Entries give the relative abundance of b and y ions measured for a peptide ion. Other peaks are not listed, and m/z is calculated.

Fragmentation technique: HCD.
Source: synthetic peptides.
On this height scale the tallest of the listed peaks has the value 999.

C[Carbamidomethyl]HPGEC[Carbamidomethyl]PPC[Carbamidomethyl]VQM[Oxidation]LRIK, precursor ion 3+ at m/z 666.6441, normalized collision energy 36
<pre>
1257.681 [151] y10
1160.628 [210] y9
903.544 [71] y7
850.918 [80] y14^2
804.476 [195] y6
741.244 [553] b6
676.417 [190] y5
629.344 [325] y10^2
581.214 [186] b5
580.818 [51] y9^2
529.382 [52] y4
419.652 [71] b7^2
416.298 [51] y3
371.126 [139] b6^2
298.097 [999] b2
260.197 [57] y2
147.113 [206] y1
</pre>

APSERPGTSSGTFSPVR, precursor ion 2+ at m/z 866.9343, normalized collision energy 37
<pre>
1558.750 [49] b16
1362.628 [168] b14
1275.596 [68] b13
1192.596 [999] y12
1128.528 [63] b12
1095.543 [87] y11
1038.521 [64] y10
1027.480 [37] b11
970.459 [17] b10
937.474 [92] y9
850.442 [87] y8
831.416 [49] y16^2
796.395 [21] b8
782.889 [54] y15^2
763.410 [57] y7
739.373 [17] y14^2
706.388 [17] y6
695.347 [21] b7
681.818 [25] b14^2
674.852 [277] y13^2
605.341 [33] y5
596.801 [71] y12^2
564.768 [28] b12^2
541.273 [311] b5
458.272 [47] y4
385.172 [74] b4
371.240 [121] y3
256.129 [96] b3
175.119 [468] y1
169.097 [150] b2
</pre>

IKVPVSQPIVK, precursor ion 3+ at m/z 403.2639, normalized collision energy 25
<pre>
966.598 [2] y9
962.603 [2] b9
867.530 [42] y8
849.519 [8] b8
770.477 [20] y7
752.466 [27] b7
671.409 [325] y6
624.408 [38] b6
584.377 [38] y5
547.850 [29] y10^2
537.376 [78] b5
483.803 [32] y9^2
481.805 [1] b9^2
456.318 [999] y4
438.307 [136] b4
434.269 [127] y8^2
376.737 [20] b7^2
359.265 [51] y3
341.255 [97] b3
336.208 [26] y6^2
292.692 [1] y5^2
269.192 [36] b5^2
246.181 [240] y2
242.186 [104] b2
228.663 [209] y4^2
219.657 [34] b4^2
147.113 [95] y1
</pre>

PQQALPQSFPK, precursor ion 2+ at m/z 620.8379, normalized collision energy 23
<pre>
1015.557 [711] y9
887.499 [300] y8
703.377 [914] y6
572.311 [226] y10^2
538.298 [396] b5
425.214 [284] b4
354.177 [665] b3
244.166 [494] y2
226.119 [999] b2
147.113 [161] y1
</pre>

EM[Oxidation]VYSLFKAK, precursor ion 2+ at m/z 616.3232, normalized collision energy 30
<pre>
1085.534 [34] b9
955.561 [807] y8
856.493 [999] y7
693.429 [824] y6
606.397 [232] y5
551.802 [113] y9^2
539.217 [10] b4
493.313 [284] y4
478.284 [96] y8^2
428.750 [106] y7^2
376.154 [180] b3
346.245 [223] y3
277.085 [498] b2
218.150 [247] y2
147.113 [162] y1
</pre>

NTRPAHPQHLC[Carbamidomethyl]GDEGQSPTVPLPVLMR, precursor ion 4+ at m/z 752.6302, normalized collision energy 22
<pre>
1209.702 [27] y11
1197.074 [9] b22^2
1122.670 [118] y10
1092.006 [113] b20^2
1042.472 [51] b19^2
943.422 [356] b17^2
928.456 [12] y17^2
924.570 [49] y8
899.906 [224] b16^2
835.876 [35] b15^2
825.502 [999] y7
807.366 [35] b14^2
798.385 [12] b22^3
760.691 [17] b21^3
742.844 [42] b13^2
728.340 [77] b20^3
695.317 [199] b19^3
685.331 [10] b12^2
677.348 [37] b6
661.634 [35] b18^3
656.820 [8] b11^2
629.283 [319] b17^3
615.365 [165] y5
605.355 [57] y11^2
600.273 [155] b16^3
576.805 [12] b10^2
561.839 [266] y10^2
557.587 [19] b15^3
538.579 [14] b14^3
518.312 [6] y4
462.789 [29] y8^2
419.243 [15] y3
413.254 [215] y7^2
308.186 [52] y5^2
175.119 [14] y1
</pre>

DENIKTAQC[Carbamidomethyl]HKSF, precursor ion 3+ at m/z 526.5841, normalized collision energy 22
<pre>
706.833 [132] b12^2
678.303 [91] y5
667.338 [999] y11^2
663.317 [112] b11^2
610.316 [219] y10^2
553.774 [332] y9^2
518.272 [86] y4
489.727 [55] y8^2
472.204 [66] b4
450.725 [52] b8^2
439.203 [44] y7^2
381.213 [41] y3
359.120 [116] b3
253.118 [55] y2
245.077 [357] b2
166.086 [85] y1
</pre>

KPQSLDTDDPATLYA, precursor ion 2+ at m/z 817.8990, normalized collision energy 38
<pre>
1382.680 [22] b13
1269.596 [61] b12
1168.548 [74] b11
1000.458 [999] b9
885.431 [159] b8
770.404 [49] b7
669.357 [147] b6
635.302 [42] b12^2
584.778 [29] b11^2
554.330 [83] b5
549.259 [97] b10^2
500.733 [63] b9^2
443.219 [26] b8^2
441.246 [48] b4
354.214 [78] b3
253.118 [306] y2
226.155 [72] b2
</pre>

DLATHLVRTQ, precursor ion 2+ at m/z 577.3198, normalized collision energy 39
<pre>
925.521 [297] y8
854.484 [388] y7
753.437 [597] y6
750.414 [16] b7
651.346 [41] b6
616.378 [999] y5
538.262 [66] b5
519.806 [28] y9^2
504.285 [106] b9^2
503.294 [635] y4
463.264 [78] y8^2
453.761 [17] b8^2
427.746 [141] y7^2
404.225 [205] y3
401.203 [34] b4
377.222 [550] y6^2
300.155 [194] b3
248.124 [79] y2
229.118 [792] b2
147.076 [58] y1
</pre>

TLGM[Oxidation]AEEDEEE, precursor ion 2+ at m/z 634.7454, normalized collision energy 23
<pre>
1121.430 [513] b10
1054.352 [35] y9
992.388 [542] b9
863.345 [255] b8
850.295 [62] y7
779.258 [47] y6
748.318 [161] b7
650.215 [128] y5
619.276 [248] b6
521.173 [83] y4
490.233 [99] b5
419.196 [139] b4
406.146 [38] y3
277.103 [243] y2
272.160 [37] b3
215.139 [40] b2
148.060 [999] y1
</pre>